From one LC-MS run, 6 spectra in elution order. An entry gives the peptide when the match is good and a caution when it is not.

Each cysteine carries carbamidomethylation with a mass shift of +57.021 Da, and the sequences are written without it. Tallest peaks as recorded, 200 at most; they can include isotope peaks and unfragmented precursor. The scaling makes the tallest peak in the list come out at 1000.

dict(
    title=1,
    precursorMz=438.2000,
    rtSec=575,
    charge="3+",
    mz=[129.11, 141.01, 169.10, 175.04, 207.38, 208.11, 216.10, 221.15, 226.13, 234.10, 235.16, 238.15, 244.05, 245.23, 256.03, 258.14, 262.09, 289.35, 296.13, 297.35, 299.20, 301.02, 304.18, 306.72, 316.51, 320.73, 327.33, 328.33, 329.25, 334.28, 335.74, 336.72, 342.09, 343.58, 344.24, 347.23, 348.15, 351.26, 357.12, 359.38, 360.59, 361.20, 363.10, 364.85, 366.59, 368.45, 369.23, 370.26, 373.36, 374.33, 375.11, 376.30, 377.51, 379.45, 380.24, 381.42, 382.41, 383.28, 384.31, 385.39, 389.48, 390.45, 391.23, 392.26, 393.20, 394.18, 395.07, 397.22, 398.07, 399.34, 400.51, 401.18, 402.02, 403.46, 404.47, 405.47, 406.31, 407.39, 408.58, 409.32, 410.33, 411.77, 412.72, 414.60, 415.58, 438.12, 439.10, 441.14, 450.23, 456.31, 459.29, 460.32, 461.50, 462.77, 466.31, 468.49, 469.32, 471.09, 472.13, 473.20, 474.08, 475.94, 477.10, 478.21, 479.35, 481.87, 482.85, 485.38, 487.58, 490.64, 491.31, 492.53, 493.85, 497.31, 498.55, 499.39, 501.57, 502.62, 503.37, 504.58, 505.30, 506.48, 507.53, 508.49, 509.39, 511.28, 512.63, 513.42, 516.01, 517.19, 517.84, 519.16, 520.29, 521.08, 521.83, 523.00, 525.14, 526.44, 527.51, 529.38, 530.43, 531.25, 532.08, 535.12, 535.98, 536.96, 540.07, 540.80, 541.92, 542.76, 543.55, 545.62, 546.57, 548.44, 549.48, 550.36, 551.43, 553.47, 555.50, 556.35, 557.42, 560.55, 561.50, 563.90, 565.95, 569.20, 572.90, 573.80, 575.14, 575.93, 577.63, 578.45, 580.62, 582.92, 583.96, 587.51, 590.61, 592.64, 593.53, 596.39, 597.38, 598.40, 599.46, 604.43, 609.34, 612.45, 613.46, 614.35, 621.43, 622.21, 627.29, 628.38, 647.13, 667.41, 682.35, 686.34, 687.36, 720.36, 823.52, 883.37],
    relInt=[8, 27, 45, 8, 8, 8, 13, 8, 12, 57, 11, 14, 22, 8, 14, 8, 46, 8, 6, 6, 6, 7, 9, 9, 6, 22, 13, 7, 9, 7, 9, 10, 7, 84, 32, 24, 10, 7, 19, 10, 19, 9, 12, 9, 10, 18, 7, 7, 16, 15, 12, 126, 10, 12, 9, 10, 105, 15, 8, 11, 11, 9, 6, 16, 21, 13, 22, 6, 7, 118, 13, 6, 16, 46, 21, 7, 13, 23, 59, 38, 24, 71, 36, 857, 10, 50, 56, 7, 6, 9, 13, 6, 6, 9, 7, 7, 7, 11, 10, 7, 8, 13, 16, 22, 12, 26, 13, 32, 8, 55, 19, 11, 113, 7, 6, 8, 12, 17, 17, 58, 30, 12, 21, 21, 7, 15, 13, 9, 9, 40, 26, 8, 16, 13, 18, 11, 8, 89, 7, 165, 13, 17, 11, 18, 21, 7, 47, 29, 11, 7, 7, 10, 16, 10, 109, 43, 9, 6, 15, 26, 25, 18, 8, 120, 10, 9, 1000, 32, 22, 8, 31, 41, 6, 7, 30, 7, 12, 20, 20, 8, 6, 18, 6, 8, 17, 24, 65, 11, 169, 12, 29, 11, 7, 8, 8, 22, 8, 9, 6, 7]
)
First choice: unassigned

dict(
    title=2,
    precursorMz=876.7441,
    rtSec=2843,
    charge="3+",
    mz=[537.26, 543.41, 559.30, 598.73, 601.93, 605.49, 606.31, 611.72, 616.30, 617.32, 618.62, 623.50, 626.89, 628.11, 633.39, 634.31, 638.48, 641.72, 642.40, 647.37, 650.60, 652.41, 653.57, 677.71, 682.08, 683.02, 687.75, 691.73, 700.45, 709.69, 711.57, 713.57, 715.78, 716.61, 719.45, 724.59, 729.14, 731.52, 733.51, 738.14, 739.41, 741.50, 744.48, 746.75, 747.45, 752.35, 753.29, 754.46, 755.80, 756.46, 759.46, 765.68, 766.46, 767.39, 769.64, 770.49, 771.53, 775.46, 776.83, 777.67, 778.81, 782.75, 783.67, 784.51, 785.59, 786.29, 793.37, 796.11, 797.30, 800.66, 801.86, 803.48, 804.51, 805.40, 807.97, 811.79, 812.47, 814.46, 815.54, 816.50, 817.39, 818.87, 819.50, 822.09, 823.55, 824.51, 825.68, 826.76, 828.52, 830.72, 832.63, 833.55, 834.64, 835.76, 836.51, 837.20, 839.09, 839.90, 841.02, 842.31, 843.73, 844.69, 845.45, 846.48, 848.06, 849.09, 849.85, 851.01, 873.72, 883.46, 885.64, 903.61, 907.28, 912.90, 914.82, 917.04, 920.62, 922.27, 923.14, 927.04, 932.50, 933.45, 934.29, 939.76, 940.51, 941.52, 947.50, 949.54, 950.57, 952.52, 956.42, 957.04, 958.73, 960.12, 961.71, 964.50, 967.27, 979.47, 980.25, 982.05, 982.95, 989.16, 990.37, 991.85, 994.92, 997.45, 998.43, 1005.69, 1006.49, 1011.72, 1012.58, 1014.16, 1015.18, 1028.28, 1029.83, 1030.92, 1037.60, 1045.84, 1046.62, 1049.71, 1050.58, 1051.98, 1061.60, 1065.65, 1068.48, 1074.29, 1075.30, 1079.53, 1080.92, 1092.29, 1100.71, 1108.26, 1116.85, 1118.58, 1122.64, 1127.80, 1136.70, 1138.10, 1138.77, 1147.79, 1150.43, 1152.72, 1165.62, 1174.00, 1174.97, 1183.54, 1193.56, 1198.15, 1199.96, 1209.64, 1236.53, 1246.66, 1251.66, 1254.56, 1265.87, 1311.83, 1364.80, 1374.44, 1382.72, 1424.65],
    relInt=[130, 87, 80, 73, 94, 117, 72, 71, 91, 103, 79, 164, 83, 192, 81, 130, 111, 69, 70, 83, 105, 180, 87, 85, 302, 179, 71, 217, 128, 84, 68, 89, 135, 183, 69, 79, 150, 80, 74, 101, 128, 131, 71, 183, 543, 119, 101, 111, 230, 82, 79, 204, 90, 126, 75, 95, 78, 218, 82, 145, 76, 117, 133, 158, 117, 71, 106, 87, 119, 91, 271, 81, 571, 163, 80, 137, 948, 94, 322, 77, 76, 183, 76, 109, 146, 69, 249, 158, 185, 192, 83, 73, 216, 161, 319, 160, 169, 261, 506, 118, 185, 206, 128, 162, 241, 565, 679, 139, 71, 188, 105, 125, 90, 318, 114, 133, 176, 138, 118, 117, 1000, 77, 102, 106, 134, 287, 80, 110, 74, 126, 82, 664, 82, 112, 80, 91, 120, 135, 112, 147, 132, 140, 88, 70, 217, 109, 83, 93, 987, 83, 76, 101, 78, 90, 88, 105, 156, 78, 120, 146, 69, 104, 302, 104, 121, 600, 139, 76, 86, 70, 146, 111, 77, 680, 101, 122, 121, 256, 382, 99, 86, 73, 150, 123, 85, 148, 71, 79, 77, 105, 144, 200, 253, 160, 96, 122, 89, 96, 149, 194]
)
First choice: ELENHFLGGGEAGAQGEAGGPLS[+27.9949]STSK (prob. 0.25); else ELENHFLGGGEAGAQGEAGGPLSS[+27.9949]TSK (prob. 0.25); else ELENHFLGGGEAGAQGEAGGPLSSTS[+27.9949]K (prob. 0.25); else ELENHFLGGGEAGAQGEAGGPLSST[+27.9949]SK (prob. 0.15)
Marked peaks for the leading candidate:
537.26: y5
747.45: y7
804.51: y8
932.50: y10
1061.60: y11
1118.58: y12
1246.66: y13
1193.56: y25++
770.49: b6
883.46: b7
940.51: b8
997.45: b9
1183.54: b11
1254.56: b12
1382.72: b14
784.51: b16++
849.09: b17++
912.90: b19++
941.52: b20++
1046.62: b22++
1147.79: b24++
1198.15: b25++
752.35: b6-H2O
979.47: b9-H2O
1165.62: b11-H2O
1138.77: b24-H2O++
805.40: y8 13C
933.45: y10 13C
998.43: b9 13C

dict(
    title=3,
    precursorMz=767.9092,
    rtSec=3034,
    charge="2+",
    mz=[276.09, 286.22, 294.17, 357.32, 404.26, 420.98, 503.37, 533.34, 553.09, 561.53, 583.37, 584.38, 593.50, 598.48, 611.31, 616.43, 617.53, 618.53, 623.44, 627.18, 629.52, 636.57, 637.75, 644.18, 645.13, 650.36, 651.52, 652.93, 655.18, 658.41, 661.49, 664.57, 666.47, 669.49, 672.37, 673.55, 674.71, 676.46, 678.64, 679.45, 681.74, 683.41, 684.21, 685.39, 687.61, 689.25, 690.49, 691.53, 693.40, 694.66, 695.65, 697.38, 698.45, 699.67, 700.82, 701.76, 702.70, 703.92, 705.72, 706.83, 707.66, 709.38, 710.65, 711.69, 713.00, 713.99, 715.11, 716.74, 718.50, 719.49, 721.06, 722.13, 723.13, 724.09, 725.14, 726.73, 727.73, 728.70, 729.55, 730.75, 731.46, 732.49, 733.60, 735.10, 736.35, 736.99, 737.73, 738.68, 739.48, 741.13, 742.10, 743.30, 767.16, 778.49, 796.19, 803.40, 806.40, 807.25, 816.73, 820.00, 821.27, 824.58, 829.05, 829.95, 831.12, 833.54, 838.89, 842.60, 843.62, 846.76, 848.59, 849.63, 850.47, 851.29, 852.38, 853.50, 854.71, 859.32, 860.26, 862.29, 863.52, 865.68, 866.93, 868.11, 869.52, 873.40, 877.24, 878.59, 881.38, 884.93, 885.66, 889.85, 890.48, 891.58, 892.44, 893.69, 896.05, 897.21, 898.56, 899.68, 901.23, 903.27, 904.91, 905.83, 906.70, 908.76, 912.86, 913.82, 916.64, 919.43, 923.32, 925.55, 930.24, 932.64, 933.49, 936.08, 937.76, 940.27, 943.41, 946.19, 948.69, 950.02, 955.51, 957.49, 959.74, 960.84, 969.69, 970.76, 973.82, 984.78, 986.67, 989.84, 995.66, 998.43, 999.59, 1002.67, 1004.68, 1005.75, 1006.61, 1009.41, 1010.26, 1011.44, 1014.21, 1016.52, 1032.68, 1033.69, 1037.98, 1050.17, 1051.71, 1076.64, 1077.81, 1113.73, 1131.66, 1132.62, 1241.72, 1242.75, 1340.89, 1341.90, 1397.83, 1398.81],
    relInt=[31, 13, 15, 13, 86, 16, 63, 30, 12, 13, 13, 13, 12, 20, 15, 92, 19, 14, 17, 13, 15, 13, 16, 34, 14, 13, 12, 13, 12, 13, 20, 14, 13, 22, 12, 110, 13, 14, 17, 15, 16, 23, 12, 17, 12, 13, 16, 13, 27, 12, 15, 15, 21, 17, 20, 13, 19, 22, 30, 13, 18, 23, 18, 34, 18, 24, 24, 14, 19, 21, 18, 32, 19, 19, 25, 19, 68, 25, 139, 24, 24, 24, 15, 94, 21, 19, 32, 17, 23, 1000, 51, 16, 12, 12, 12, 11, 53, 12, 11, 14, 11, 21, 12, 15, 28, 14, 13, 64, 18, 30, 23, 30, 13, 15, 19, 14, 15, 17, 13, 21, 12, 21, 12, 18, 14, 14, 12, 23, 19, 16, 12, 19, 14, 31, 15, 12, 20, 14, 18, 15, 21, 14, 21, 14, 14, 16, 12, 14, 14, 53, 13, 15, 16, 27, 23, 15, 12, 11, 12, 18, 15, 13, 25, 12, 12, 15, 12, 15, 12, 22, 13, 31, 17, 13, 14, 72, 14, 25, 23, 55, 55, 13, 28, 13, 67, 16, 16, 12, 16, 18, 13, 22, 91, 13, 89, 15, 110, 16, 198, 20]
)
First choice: HGVQE[-18.0106]CILLVTQR (prob. 0.90)
PTMs: dehydration on E5
Precursor mass error: -3.1 ppm
Share of listed intensity explained: 25%
Backbone bonds with an ion: 9 of 12
Marked peaks:
503.37: y4
616.43: y5
729.55: y6
842.60: y7
1002.67: y8
1241.72: y10
1340.89: y11
1397.83: y12
533.34: b5
693.40: b6
806.40: b7
919.43: b8
1032.68: b9
1131.66: b10
598.48: y5-H2O
824.58: y7-H2O
404.26: y3 or b4-H2O
617.53: y5 13C
807.25: b7 13C
843.62: y7 13C
1033.69: b9 13C
1132.62: b10 13C
1242.75: y10 13C
1341.90: y11 13C
1398.81: y12 13C

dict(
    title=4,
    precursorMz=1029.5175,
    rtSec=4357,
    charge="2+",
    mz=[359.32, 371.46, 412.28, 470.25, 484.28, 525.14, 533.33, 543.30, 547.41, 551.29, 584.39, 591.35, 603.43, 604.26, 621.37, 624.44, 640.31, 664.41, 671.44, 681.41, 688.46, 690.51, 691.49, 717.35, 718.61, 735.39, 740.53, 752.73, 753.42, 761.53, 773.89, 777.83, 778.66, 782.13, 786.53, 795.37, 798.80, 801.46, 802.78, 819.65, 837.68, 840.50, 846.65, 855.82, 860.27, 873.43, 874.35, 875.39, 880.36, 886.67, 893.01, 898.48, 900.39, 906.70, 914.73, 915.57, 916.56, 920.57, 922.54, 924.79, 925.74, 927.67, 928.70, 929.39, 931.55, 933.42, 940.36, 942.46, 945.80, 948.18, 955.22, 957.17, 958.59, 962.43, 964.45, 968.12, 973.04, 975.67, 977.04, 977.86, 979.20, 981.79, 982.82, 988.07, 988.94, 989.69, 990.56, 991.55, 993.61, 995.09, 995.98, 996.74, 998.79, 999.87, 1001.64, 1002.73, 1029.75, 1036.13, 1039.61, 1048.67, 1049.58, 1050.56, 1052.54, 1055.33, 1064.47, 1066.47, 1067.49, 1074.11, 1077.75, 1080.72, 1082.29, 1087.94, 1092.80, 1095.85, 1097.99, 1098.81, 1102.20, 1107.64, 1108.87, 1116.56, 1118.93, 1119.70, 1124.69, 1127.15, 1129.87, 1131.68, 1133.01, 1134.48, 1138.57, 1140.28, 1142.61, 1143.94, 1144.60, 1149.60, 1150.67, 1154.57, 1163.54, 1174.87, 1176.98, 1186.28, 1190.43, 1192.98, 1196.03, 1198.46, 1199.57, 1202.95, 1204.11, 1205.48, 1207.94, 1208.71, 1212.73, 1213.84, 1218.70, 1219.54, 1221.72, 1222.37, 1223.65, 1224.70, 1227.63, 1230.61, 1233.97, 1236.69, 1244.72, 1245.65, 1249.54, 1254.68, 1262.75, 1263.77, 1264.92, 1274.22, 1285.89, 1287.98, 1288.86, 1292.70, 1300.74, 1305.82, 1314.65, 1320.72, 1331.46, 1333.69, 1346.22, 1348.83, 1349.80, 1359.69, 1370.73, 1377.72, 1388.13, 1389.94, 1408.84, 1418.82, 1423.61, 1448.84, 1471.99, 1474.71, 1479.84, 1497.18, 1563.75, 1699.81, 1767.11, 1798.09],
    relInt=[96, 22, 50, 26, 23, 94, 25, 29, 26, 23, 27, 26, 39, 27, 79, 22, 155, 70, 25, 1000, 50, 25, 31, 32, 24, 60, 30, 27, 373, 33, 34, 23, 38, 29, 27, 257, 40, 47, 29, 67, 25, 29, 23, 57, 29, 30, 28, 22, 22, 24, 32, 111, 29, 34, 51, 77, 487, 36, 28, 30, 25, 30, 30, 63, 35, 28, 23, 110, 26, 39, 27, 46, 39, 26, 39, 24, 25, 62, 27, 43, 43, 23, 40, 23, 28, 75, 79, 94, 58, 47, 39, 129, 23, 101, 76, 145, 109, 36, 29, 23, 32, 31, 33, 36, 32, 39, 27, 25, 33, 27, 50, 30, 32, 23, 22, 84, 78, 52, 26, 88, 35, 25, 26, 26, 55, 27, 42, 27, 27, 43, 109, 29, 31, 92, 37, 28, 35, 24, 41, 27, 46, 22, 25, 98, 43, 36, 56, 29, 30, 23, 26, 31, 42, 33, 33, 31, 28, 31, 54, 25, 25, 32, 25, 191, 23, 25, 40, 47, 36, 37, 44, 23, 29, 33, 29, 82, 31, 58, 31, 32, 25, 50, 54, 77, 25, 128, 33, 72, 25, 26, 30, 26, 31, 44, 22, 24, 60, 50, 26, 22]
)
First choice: [+27.9949]-SLPAGDALYLSFNPPQPSR (prob. 0.90)
PTMs: formylation on the N-terminus
Precursor mass error: -0.7 ppm
Share of listed intensity explained: 34%
Backbone bonds with an ion: 8 of 18
Marked peaks:
359.32: y3
584.39: y5
681.41: y6
795.37: y7
942.46: y8
1142.61: y10
1305.82: y11
1418.82: y12
640.31: b7
753.42: b8
916.56: b9
1116.56: b11
1263.77: b12
1377.72: b13
1474.71: b14
1699.81: b16
551.29: b6-H2O
735.39: b8-H2O
898.48: b9-H2O
1245.65: b12-H2O
1359.69: b13-H2O
1264.92: b12 13C

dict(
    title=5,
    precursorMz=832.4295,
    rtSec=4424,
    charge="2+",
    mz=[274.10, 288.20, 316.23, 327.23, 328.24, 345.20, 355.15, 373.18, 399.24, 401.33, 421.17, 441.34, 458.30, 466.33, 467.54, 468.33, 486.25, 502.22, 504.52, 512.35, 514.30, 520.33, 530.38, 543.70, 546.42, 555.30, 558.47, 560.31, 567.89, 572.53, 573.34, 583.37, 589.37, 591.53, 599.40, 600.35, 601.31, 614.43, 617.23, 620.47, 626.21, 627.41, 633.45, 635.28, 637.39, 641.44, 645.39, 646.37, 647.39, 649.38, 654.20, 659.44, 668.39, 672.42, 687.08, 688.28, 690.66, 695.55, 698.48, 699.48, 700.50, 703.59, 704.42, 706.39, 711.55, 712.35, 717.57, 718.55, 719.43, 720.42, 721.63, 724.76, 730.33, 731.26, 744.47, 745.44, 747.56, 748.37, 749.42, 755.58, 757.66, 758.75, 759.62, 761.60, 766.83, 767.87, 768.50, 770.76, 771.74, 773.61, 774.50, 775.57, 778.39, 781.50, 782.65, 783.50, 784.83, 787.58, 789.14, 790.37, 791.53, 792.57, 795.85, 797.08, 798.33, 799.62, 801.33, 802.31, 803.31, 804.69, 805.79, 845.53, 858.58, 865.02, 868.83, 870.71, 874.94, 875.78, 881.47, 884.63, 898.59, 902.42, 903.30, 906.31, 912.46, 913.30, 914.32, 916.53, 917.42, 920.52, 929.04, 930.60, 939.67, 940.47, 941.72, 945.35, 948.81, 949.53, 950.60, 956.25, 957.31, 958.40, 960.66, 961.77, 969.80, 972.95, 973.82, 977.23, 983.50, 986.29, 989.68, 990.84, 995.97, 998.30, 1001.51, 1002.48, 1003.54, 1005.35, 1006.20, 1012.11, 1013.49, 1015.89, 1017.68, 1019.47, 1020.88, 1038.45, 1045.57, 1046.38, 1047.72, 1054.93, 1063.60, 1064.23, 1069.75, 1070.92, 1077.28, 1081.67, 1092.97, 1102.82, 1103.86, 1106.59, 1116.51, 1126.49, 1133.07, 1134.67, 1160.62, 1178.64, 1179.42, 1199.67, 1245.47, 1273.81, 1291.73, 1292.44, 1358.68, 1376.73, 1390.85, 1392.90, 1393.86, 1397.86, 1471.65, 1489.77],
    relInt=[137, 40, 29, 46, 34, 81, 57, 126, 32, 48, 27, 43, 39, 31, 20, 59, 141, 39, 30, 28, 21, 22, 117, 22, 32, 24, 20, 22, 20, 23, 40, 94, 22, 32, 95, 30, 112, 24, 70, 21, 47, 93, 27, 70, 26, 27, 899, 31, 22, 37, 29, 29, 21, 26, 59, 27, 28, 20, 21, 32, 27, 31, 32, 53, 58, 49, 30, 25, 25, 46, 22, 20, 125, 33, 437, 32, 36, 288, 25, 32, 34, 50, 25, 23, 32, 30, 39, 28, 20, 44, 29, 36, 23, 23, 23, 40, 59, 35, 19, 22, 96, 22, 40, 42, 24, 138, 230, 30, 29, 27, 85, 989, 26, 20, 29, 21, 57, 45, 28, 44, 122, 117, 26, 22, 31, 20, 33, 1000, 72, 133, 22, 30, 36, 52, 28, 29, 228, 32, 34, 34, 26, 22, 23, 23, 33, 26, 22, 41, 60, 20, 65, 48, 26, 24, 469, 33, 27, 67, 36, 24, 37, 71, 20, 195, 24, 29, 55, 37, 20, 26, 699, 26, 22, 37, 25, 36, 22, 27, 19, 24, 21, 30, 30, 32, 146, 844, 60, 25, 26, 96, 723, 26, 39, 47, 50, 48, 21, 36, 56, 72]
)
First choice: SDAVLDFATVS[+27.9949]EILR (prob. 0.90)
PTMs: formylation on S11
Precursor mass error: -1.2 ppm
Share of listed intensity explained: 63%
Backbone bonds with an ion: 12 of 14
Marked peaks:
288.20: y2
401.33: y3
530.38: y4
645.39: y5
744.47: y6
845.53: y7
916.53: y8
1063.60: y9
1178.64: y10
1291.73: y11
1390.85: y12
274.10: b3
373.18: b4
486.25: b5
601.31: b6
748.37: b7
920.52: b9
1019.47: b10
1376.73: b13
1489.77: b14
512.35: y4-H2O
627.41: y5-H2O
898.59: y8-H2O
1045.57: y9-H2O
1160.62: y10-H2O
1273.81: y11-H2O
355.15: b4-H2O
468.33: b5-H2O
583.37: b6-H2O
730.33: b7-H2O
801.33: b8-H2O
902.42: b9-H2O
1001.51: b10-H2O
1116.51: b11-H2O
1358.68: b13-H2O
345.20: a4
458.30: a5
573.34: a6
731.26: b7-H2O 13C
745.44: y6 13C
749.42: b7 13C
802.31: b8-H2O 13C
903.30: b9-H2O 13C
917.42: y8 13C
1002.48: b10-H2O 13C
1046.38: y9-H2O 13C

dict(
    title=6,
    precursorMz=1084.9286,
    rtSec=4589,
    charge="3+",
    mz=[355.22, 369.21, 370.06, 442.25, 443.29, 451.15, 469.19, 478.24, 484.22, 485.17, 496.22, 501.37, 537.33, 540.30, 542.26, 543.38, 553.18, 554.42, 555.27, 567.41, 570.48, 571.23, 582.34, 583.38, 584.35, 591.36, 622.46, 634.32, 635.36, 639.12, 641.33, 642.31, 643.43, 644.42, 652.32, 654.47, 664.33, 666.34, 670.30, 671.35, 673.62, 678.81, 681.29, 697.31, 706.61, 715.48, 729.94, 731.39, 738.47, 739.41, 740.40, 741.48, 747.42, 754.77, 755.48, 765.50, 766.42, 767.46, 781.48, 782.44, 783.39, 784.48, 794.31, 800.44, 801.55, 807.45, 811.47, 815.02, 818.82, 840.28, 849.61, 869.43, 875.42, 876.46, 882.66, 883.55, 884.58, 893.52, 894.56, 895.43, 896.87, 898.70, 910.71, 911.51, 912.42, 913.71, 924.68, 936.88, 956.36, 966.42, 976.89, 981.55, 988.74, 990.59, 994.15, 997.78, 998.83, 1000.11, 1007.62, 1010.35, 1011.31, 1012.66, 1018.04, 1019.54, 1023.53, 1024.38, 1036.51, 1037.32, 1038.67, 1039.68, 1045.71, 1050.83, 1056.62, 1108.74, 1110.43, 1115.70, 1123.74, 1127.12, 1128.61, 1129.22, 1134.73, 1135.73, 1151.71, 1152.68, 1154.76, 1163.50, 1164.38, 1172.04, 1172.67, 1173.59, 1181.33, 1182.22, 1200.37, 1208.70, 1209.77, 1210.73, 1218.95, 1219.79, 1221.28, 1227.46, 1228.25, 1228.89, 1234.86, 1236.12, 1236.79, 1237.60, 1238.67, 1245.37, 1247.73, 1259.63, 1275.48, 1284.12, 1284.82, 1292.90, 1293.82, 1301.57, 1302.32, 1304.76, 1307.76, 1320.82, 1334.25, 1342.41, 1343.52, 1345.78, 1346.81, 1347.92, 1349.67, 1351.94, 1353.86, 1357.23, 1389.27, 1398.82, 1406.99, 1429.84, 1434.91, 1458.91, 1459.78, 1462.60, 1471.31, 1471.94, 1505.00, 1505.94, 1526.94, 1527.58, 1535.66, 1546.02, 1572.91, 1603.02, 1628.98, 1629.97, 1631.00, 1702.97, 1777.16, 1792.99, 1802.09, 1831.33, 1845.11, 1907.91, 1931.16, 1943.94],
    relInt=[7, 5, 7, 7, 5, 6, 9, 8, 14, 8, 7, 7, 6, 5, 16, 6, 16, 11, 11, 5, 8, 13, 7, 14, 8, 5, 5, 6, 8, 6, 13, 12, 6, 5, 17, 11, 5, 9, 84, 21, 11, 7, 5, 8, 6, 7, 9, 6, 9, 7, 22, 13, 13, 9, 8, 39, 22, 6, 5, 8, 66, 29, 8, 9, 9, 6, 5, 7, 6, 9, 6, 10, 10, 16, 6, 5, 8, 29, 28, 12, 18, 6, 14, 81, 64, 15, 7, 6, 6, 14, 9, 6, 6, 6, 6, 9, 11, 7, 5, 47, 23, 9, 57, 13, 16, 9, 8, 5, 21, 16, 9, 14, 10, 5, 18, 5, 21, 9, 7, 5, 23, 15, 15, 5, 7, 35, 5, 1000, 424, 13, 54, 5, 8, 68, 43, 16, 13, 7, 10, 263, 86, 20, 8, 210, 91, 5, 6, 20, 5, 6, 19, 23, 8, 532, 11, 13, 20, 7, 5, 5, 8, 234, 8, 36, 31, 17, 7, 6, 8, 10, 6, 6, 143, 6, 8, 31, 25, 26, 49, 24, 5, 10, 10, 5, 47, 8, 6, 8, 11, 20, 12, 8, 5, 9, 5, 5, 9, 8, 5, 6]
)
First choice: none found

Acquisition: The study covers Mus musculus and Rattus norvegicus. Experimental condition: material: brain membrane fraction; genotype: NRX3 knockout; treatment: affinity purification with anti-NRX3; method: Orbitrap Elite, CID top10. Proteins were cut into peptides with trypsin. MS2 fragmentation method: CID. Low-resolution MS/MS; allow 0.5 m/z on fragment masses.